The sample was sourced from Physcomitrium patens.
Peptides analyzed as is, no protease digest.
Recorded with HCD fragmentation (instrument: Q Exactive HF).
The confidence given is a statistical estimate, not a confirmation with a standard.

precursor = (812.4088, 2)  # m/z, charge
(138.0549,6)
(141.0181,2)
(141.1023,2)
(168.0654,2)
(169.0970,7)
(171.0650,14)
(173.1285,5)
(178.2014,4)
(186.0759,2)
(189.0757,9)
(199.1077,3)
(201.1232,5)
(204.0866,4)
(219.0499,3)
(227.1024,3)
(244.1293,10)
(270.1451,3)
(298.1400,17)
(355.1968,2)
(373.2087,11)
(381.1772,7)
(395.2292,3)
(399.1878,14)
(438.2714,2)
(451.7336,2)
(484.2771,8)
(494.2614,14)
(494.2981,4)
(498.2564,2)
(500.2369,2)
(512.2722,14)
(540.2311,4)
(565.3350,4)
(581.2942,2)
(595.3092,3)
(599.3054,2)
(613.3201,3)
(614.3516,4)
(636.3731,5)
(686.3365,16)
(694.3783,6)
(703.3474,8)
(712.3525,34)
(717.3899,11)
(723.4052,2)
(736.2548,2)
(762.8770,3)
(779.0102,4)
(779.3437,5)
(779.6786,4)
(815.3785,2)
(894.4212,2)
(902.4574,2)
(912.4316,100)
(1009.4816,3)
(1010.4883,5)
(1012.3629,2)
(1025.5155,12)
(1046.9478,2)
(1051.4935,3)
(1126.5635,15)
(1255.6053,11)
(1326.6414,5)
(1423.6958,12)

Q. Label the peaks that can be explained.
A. y(3) +PEK (373.2087) | y(6) +PSE (686.3365) | y(7) +E (815.3785) | y(8) +P (912.4316) | y(9) +L (1025.5155) | y(10) +T (1126.5635) | y(11) +E (1255.6053) | y(12) +A (1326.6414) | y(13) +P (1423.6958) | y(13)++ (712.3525) | y(14)++ +T (762.8770) | b(2) +VT (201.1232) | b(5) +PAE (498.2564) | b(6) +T (599.3054) | y(3)-H2O (355.1968) | y(7)-H2O++ (399.1878) | y(8)-H2O (894.4212) | y(13)-H2O++ (703.3474) | b(6)-H2O (581.2942) | b(7)-H2O (694.3783) | a(2) (173.1285) | int. PA-CO (141.1023) | int. PA (169.0970) | int. TP (199.1077) | int. PE (227.1024) | int. TPA (270.1451) | int. PAE (298.1400) | int. PAETL (512.2722) | int. PEPSE (540.2311)

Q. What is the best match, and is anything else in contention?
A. VTPAETLPEPSEPEK 0.99

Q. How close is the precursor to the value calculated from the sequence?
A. The error is -0.5 ppm relative to the theoretical m/z of 812.4092.

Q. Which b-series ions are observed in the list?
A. b2, b5 and b6.

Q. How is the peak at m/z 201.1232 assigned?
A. Peak m/z 201.1232 -> b(2): the first 2 residues (VT), charge 1+.

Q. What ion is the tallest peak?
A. For m/z 912.4316, the assignment is y(8): the last 8 residues (PEPSEPEK), charge 1+.